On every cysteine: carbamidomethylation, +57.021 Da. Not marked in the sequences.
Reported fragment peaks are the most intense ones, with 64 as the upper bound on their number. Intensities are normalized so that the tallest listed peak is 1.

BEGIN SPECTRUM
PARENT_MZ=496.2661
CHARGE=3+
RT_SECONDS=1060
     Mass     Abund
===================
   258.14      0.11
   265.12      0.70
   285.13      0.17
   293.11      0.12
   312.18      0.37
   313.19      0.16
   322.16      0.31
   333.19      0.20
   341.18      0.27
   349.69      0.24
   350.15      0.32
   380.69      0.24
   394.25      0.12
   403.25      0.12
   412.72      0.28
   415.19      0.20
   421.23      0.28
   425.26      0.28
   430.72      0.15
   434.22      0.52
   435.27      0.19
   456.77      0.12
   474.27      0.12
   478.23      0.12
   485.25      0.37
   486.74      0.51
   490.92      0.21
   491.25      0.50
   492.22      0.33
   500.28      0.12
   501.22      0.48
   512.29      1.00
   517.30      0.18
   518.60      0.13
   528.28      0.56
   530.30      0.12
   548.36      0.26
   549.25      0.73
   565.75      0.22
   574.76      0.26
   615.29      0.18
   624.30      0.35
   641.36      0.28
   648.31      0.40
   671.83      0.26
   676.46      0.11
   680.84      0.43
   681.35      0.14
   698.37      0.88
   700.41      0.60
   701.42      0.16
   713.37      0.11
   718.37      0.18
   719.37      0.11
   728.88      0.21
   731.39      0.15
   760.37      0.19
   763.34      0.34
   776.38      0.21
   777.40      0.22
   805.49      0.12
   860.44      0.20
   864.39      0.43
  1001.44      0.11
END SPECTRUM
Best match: REELLQNDLTQK
How sure: 90%
Theoretical neutral mass: 1485.7787 Da
Mass error: -1.5 ppm
Matched intensity: 10%
Cleavages seen: 4 of 11
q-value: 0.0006
Neutral mass: 1485.776 Da
Explained peaks: 718.37 (y(6)); 415.19 (b(3) +REE); 528.28 (b(4) +L); 641.36 (b(5) +L); 258.14 (y(2)-NH3); 312.18 (b(5)-H2O++); 500.28 (a(4))

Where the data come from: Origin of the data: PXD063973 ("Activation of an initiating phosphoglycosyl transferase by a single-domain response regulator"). Origin (species): Myxococcus xanthus DK 1622. Sample conditions: strain: DK1622 background; material: cells. Digestion of the proteins employed trypsin. Instrument: Orbitrap Exploris 480 (fragmentation by HCD).